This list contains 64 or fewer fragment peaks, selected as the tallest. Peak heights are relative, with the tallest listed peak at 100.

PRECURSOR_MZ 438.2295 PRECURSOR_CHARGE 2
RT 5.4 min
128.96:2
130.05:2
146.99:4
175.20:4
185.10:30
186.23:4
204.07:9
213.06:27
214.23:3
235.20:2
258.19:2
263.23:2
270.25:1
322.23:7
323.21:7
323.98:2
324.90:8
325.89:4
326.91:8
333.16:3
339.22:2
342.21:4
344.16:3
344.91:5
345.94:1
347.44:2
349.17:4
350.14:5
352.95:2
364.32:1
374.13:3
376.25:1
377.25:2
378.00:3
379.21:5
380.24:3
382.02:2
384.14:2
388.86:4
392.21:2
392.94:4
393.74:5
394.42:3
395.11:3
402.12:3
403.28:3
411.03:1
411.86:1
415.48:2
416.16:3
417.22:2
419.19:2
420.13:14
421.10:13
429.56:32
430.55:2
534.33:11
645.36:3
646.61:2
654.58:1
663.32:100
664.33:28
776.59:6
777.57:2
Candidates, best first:
1. VIENSEGK 0.99
Molecular formula: C36H62N10O15; Monoisotopic mass: 874.4396 Da; Error: +5.5 ppm; Intensity explained: 62%; Bond coverage: 6 of 7; Residues the ladder does not order: V1-I2
Peak annotations:
128.96:2 [?]
130.05:2 [?]
146.99:4 [y1]
175.20:4 [?]
185.10:30 [a2]
186.23:4 [?]
204.07:9 [y2]
213.06:27 [b2]
214.23:3 [?]
235.20:2 [?]
258.19:2 [?]
263.23:2 [?]
270.25:1 [?]
322.23:7 [?]
323.21:7 [?]
323.98:2 [?]
324.90:8 [?]
325.89:4 [?]
326.91:8 [?]
333.16:3 [y3]
339.22:2 [?]
342.21:4 [b3]
344.16:3 [?]
344.91:5 [?]
345.94:1 [?]
347.44:2 [?]
349.17:4 [?]
350.14:5 [?]
352.95:2 [?]
364.32:1 [?]
374.13:3 [?]
376.25:1 [?]
377.25:2 [?]
378.00:3 [?]
379.21:5 [?]
380.24:3 [?]
382.02:2 [?]
384.14:2 [?]
388.86:4 [?]
392.21:2 [?]
392.94:4 [?]
393.74:5 [?]
394.42:3 [?]
395.11:3 [?]
402.12:3 [y4-H2O]
403.28:3 [?]
411.03:1 [?]
411.86:1 [?]
415.48:2 [?]
416.16:3 [?]
417.22:2 [?]
419.19:2 [?]
420.13:14 [y4]
421.10:13 [?]
429.56:32 [precursor-H2O²⁺]
430.55:2 [?]
534.33:11 [y5]
645.36:3 [y6-H2O]
646.61:2 [?]
654.58:1 [?]
663.32:100 [y6]
664.33:28 [y6 13C]
776.59:6 [?]
777.57:2 [?]

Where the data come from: The sample was taken from Acidithiobacillus caldus. Conditions of this sample: strain: DSM 8584; genome: GCF_000175575.2; setting: axenic continuous culture, 38 °C; medium: Mackintosh basal salt medium with 5 mM potassium tetrathionate, pH 2.0. The peptides come from proteins digested with trypsin. The peptide ions were fragmented by CID; the mass spectrometer was LTQ Orbitrap Elite. Expect fragment mass errors of up to 0.5 m/z.